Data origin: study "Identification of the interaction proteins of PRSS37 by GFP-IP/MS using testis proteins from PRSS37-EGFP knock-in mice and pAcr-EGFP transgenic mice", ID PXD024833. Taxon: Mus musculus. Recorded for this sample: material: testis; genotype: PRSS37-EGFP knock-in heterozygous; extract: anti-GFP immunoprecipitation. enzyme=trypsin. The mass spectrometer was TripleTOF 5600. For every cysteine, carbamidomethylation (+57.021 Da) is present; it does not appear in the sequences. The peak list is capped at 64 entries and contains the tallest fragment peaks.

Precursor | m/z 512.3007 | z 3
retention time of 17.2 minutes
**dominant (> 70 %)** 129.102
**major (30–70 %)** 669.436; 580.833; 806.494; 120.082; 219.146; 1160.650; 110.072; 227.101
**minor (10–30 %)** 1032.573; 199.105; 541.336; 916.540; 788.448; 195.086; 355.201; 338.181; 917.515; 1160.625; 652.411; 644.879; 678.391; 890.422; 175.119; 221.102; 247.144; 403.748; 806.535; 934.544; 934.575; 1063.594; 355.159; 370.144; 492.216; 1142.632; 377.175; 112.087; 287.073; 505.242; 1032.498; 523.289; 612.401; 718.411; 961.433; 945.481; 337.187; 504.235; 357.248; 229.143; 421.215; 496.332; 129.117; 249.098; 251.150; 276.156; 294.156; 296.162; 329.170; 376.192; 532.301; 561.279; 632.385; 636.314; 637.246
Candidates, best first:
* VFKPEQHGVRPIK - 99%
Formula: C71H115N21O17
Theoretical neutral mass: 1533.8780 Da
Share of listed intensity explained: 58%
Backbone bonds with an ion: 8 of 12
Source protein: Cytoplasmic dynein 2 intermediate chain 1 (Dync2i1, Q8C761)
Position in protein: 842-854
What each peak is:
  110.07 imm(H)
  112.09 imm(R-NH3)
  120.08 imm(F)
  129.10 y1-H2O
  195.09 internal HG
  199.11 internal PE-CO
  219.15 a2
  227.10 internal PE
  247.14 b2
  294.16 internal HGV
  355.16 internal PEQ
  357.25 y3
  403.75 y7++
  492.22 internal PEQH
  523.29 y9-H2O++
  532.30 y9++
  580.83 y10++
  644.88 y11++
  652.41 y6-NH3
  669.44 y6
  718.41 y12++
  806.49 y7
  917.52 y8-NH3
  934.54 y8
  1063.59 y9
  1142.63 y10-H2O
  1160.63 b10-H2O
  1160.65 y10